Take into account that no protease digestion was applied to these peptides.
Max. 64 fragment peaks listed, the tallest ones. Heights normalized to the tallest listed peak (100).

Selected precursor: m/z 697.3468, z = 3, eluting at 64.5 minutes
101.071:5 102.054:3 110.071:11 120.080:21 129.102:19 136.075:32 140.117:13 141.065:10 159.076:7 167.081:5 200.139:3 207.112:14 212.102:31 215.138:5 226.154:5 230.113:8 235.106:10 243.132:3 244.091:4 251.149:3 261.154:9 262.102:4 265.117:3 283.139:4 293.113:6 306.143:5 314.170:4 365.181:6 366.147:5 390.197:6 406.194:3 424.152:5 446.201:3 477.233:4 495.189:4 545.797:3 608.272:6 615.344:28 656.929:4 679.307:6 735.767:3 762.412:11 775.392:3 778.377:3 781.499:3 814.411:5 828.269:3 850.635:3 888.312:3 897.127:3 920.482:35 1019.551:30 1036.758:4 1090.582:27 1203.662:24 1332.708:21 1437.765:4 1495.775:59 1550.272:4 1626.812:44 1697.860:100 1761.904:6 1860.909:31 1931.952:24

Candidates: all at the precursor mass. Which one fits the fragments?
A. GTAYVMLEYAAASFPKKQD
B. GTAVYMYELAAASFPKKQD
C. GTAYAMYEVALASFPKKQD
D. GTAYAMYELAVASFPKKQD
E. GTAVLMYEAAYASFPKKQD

Chosen: D (GTAYAMYELAVASFPKKQD).

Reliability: almost certain
Labelled peaks: [(262.102, "y2"), (390.197, "y3"), (615.344, "y5"), (762.412, "y6"), (920.482, "y8"), (1019.551, "y9"), (1090.582, "y10"), (545.797, "y10^2"), (1203.662, "y11"), (1332.708, "y12"), (1495.775, "y13"), (1626.812, "y14"), (1697.860, "y15"), (1860.909, "y16"), (1931.952, "y17"), (159.076, "b2"), (230.113, "b3"), (244.091, "y2-H2O"), (141.065, "b2-H2O"), (212.102, "b3-H2O"), (446.201, "b5-H2O"), (207.112, "int. AY-CO"), (215.138, "int. EL-CO"), (226.154, "int. PK"), (235.106, "int. AY"), (243.132, "int. EL"), (265.117, "int. YE-CO"), (293.113, "int. YE"), (306.143, "int. AYA"), (314.170, "int. ELA"), (366.147, "int. YAM"), (406.194, "int. YEL"), (424.152, "int. MYE"), (477.233, "int. YELA"), (495.189, "int. AMYE"), (101.071, "Q immonium"), (102.054, "E immonium"), (120.080, "F immonium"), (136.075, "Y immonium")]